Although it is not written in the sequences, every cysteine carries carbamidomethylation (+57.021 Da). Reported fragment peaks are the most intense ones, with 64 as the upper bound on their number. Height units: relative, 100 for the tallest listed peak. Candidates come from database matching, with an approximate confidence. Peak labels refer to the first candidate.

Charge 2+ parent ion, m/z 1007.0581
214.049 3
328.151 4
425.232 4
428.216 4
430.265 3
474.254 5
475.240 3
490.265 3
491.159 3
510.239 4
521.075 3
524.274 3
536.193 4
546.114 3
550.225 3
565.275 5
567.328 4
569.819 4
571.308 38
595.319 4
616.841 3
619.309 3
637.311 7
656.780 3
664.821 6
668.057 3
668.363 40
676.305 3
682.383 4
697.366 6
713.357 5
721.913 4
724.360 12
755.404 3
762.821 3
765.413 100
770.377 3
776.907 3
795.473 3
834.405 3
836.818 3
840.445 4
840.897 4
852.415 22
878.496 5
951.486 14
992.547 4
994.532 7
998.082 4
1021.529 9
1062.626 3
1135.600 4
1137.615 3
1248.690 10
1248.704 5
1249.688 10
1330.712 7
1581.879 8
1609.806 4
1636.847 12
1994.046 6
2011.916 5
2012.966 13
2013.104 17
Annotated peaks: y4 474.254 | y5 +P 571.308 | y6 +P 668.363 | y7 +P 765.413 | y8 +I 878.496 | y10 +AL 1062.626 | b5 595.319 | b6 +E 724.360 | b7 +Q 852.415 | b8 +V 951.486 | b10 +AL 1135.600 | b11 +I 1248.690 | b7-H2O 834.405 | parent 2013.104 | internal PTE 328.151 | internal EQVA 428.216 | internal PPPPT 490.265 | internal PPPPTE 619.309 | b11 iso1 1249.688
Assignment: LSKEHEQVALIPPPPTEK [0.99]
PTMs: none | Elemental formula: C91H149N23O28 | Cleavages seen: 9 of 17 | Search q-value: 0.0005 | Protein: Protein SRL3 (SRL3, P36167) | Position in protein: 136-153 | Organism: Saccharomyces cerevisiae | Precursor neutral mass: 2012.102 Da

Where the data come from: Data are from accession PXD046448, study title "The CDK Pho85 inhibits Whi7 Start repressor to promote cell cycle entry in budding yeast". Organism of origin: Saccharomyces cerevisiae. Sample conditions: genotype: wild type; method: TiO2 phospho enrichment, timsTOF Flex ddaPASEF. Peptides were produced with trypsin as the protease.